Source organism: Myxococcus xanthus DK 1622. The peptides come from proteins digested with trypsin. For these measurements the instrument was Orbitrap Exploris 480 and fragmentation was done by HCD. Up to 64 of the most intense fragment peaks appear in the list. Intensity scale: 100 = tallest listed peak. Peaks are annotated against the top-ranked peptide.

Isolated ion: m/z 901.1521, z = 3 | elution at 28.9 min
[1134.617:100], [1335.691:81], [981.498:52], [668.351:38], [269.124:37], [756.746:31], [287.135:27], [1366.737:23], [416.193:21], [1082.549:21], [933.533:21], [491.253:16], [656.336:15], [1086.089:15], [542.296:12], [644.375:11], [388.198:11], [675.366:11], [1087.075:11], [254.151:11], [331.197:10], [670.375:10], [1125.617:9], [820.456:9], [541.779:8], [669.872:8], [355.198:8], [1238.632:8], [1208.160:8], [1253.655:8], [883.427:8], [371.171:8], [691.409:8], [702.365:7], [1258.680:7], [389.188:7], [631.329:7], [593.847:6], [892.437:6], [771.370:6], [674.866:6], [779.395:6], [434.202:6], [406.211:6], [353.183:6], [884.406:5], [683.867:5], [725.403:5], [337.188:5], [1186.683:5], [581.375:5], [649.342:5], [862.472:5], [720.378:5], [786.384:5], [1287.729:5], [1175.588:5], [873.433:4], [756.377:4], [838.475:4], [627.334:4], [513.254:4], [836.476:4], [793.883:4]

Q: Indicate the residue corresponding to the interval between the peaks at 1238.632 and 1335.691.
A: A difference of 97.059 is observed; it matches proline (P), residue mass 97.053.

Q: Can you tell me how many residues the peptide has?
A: 26 residues long.

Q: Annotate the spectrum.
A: {"331.197": "y3", "542.296": "y5", "656.336": "y6", "771.370": "y7", "981.498": "y9", "491.253": "y9++", "1082.549": "y10", "541.779": "y10++", "1238.632": "y12", "1335.691": "y13", "668.351": "y13++", "1086.089": "y21++", "1134.617": "y22++", "1208.160": "y23++", "1258.680": "y24++", "287.135": "b3", "434.202": "b4", "786.384": "b8", "883.427": "b9", "1253.655": "b12", "627.334": "b12++", "1366.737": "b13", "683.867": "b13++", "1125.617": "y22-H2O++", "269.124": "b3-H2O", "416.193": "b4-H2O", "513.254": "b5-H2O", "674.866": "b13-H2O++", "675.366": "b13-NH3++", "406.211": "a4", "254.151": "internal PGV", "353.183": "internal PPGT", "355.198": "internal PGVT"}

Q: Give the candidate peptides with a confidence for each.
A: GQTFPPGTPLKEIPGVTPLDNPNPSK, high

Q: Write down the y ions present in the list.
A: y3, y5, y6, y7, y9, y10, y12, y13, y21, y22, y23 and y24.

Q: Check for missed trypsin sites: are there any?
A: Count: 1. Location: after K11.

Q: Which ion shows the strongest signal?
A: The peak at m/z 1134.617 belongs to y22++, i.e. the last 22 residues (PPGTPLKEIPGVTPLDNPNPSK), charge 2+.